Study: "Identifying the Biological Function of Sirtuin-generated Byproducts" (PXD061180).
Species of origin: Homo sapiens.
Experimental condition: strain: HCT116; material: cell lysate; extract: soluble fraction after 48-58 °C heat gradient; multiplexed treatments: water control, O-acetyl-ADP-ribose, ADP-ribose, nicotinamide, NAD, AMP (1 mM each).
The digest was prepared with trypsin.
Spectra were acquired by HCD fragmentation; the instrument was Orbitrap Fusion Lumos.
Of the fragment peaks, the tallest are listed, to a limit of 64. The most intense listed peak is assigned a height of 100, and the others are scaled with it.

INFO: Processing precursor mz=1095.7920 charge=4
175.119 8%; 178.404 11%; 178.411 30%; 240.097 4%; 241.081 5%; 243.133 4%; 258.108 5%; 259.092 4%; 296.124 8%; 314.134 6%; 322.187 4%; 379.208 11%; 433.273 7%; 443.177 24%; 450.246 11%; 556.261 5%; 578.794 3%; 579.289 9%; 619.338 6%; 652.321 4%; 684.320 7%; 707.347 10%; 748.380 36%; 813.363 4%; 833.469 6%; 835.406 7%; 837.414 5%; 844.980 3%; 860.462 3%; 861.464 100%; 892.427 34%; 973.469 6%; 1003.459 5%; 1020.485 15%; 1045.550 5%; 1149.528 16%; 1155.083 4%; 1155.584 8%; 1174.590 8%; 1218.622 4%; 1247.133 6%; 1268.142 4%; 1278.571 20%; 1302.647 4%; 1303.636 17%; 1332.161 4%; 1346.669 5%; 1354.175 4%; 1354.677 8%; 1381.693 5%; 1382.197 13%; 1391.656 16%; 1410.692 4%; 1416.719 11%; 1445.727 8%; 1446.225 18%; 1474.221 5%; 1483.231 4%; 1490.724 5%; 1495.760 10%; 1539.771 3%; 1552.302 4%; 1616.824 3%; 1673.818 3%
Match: (+304.21)-QGEELPSEELQESQGLLHPQEVQVLEEQGQQEAGFR
Conf.: 0.99
Formula: C181[13C]7H296N50[15N]2O68
Calculated monoisotopic mass: 4379.1478 Da
Precursor error: -2.0 ppm
Explained intensity: 82%
Source protein: Rho guanine nucleotide exchange factor 35 (ARHGEF35, A5YM69)
Protein positions: 206-241
Organism: Homo sapiens
Precursor neutral mass: 4379.139 Da
Order not fixed by the main ion series: P6-S7, Q11-E12, S13-H18, P19-E21
Fragment annotation:
175.119 8% <y1>; 178.404 11% <?>; 178.411 30% <?>; 240.097 4% <int. QE-H2O>; 241.081 5% <int. EE-H2O>; 243.133 4% <int. EL>; 258.108 5% <int. QE>; 259.092 4% <int. EE>; 296.124 8% <int. PSE-H2O>; 314.134 6% <int. PSE>; 322.187 4% <y2>; 379.208 11% <y3>; 433.273 7% <b1>; 443.177 24% <int. PSEE>; 450.246 11% <y4>; 556.261 5% <int. PSEEL>; 578.794 3% <?>; 579.289 9% <y5>; 619.338 6% <b3>; 652.321 4% <?>; 684.320 7% <int. PSEELQ>; 707.347 10% <y6>; 748.380 36% <b4>; 813.363 4% <?>; 833.469 6% <a5>; 835.406 7% <y7>; 837.414 5% <?>; 844.980 3% <?>; 860.462 3% <?>; 861.464 100% <b5>; 892.427 34% <y8>; 973.469 6% <y34(4+)>; 1003.459 5% <y9-NH3>; 1020.485 15% <y9>; 1045.550 5% <b7>; 1149.528 16% <y10>; 1155.083 4% <b18(2+)>; 1155.584 8% <b18(2+) M+1>; 1174.590 8% <b8>; 1218.622 4% <?>; 1247.133 6% <?>; 1268.142 4% <?>; 1278.571 20% <y11>; 1302.647 4% <?>; 1303.636 17% <b9>; 1332.161 4% <b21(2+)>; 1346.669 5% <?>; 1354.175 4% <y24(2+)>; 1354.677 8% <y24(2+) M+1>; 1381.693 5% <b22(2+)>; 1382.197 13% <b22(2+) M+1>; 1391.656 16% <y12>; 1410.692 4% <?>; 1416.719 11% <b10>; 1445.727 8% <b23(2+)>; 1446.225 18% <b23(2+) M+1>; 1474.221 5% <y26-NH3(2+)>; 1483.231 4% <?>; 1490.724 5% <y13>; 1495.760 10% <?>; 1539.771 3% <?>; 1552.302 4% <?>; 1616.824 3% <?>; 1673.818 3% <b12>